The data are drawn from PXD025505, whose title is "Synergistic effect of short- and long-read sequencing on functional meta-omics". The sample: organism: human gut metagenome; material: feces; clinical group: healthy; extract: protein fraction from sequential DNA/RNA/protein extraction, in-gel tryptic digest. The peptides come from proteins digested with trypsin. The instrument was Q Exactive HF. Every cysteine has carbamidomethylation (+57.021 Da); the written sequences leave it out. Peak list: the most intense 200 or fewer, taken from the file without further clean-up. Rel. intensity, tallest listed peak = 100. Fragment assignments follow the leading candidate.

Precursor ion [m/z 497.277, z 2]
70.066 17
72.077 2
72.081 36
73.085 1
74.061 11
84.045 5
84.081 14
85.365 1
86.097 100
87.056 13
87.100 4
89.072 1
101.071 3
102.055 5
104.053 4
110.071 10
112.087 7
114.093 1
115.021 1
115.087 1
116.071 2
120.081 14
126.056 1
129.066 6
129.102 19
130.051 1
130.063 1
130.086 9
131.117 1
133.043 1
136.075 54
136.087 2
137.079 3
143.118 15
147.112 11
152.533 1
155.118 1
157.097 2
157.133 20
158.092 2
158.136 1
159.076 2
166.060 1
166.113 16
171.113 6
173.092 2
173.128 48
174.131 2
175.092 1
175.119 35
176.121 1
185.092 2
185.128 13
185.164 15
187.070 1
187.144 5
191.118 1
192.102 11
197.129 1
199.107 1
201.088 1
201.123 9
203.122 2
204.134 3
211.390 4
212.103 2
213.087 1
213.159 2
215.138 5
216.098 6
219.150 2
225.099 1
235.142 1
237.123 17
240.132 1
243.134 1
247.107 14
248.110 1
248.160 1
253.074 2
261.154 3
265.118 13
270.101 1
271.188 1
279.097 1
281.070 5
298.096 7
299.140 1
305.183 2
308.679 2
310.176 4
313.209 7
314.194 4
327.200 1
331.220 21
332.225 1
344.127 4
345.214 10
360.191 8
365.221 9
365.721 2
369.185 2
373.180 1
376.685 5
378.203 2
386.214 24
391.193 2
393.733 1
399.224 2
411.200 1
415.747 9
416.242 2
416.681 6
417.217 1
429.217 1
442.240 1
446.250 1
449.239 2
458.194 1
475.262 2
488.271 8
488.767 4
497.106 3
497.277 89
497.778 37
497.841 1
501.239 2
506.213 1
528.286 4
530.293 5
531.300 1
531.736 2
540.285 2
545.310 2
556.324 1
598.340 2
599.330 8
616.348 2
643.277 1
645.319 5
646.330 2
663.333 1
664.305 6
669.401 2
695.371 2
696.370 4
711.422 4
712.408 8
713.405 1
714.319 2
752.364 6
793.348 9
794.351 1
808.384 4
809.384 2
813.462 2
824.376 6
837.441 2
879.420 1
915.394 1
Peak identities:
- immonium L/I, 86.097
- precursor++, 497.277
- immonium Y, 136.075
- precursor++ iso1, 497.778
- immonium V, 72.081
- y1, 175.119
- y2, 331.220
- internal LA-CO, 157.133
- a2, 237.123
- internal AV-CO, 143.118
- b2-H2O, 247.107
- b2, 265.118
- internal LA, 185.128
- immonium T, 74.061
- y6++, 365.221
- y7++, 415.747
- y5-NH3, 599.330
- b3-H2O, 360.191
- y6-NH3, 712.408
- precursor-H2O++, 488.271
- immonium R-NH3, 112.087
- y2-H2O, 313.209
- internal AV, 171.113
- b5-H2O, 530.293
- internal TL, 215.138
- internal TL-CO, 187.144
- b6-H2O, 645.319
- y2-NH3, 314.194
- y4-NH3, 528.286
- y6-H2O, 711.422
- immonium L/I iso1, 87.100
- immonium Y iso1, 137.079
- y5-H2O, 598.340
- b4, 449.239
- y5++, 308.679
- y5, 616.348
- b3, 378.203
- y4, 545.310
- internal LAVD, 399.224
- y7-NH3, 813.462
- y6++ iso1, 365.721
- y1-NH3, 158.092
- internal TL-H2O, 197.129
- internal AVDR, 442.240
- y3-NH3, 429.217
- y6-NH3 iso1, 713.405
- b5-H2O iso1, 531.300
- y2 iso1, 332.225
- y3, 446.250
- y1 iso1, 176.121
- internal LA-CO iso1, 158.136
- immonium V iso1, 73.085
- b6, 663.333
- b2-H2O iso1, 248.110
What it could be:
1) YTLAVDRR 99%
Theoretical neutral mass: 992.5403 Da | Cleavages seen: 7 of 7 | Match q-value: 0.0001